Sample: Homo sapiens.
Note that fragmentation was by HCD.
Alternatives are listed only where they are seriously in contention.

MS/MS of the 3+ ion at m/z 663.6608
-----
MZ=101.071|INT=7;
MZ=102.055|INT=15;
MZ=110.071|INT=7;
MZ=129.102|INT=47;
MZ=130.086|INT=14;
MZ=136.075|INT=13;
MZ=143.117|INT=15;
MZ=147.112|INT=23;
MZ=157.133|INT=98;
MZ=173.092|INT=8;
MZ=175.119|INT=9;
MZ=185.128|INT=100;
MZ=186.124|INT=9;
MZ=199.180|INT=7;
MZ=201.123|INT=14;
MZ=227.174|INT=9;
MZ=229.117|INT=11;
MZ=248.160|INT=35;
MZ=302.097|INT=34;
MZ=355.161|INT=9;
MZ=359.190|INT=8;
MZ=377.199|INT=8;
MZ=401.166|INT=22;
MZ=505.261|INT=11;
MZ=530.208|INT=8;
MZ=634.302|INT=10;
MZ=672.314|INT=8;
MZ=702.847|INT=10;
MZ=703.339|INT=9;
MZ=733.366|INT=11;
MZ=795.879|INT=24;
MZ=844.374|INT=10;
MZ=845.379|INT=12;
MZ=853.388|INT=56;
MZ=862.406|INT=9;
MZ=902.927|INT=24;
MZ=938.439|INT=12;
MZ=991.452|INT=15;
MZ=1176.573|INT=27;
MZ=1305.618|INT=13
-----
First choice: IAVN[+0.9840]GEVEGKEEVEQETK (very strong, 99%)
Modified residues: deamidation on N4 | Theoretical neutral mass: 1987.9586 Da | Precursor mass error: +1.0 ppm | Matched intensity: 87% | Protein's organism: Homo sapiens | Measured neutral mass: 1987.961 Da | Order taken from the database: G5-E6, G9-K10
Fragment assignments: imm(Q) at 101.071, imm(E) at 102.055, y1-H2O at 129.102, y1-NH3 at 130.086, y1 at 147.112, a2 at 157.133, b2 at 185.128, int GK at 186.124, int EV-CO at 201.123, int EV at 229.117, y2 at 248.160, int N[+0.9840]GE at 302.097, y3-H2O at 359.190, y3 at 377.199, int VN[+0.9840]GE at 401.166, y4 at 505.261, y5 at 634.302, y12++ at 702.847, y6 at 733.366, y14++ at 795.879, y15-H2O++ at 844.374, y7-NH3 at 845.379, y15++ at 853.388, y7 at 862.406, y16++ at 902.927, y17++ at 938.439, y8 at 991.452, y10 at 1176.573, y11 at 1305.618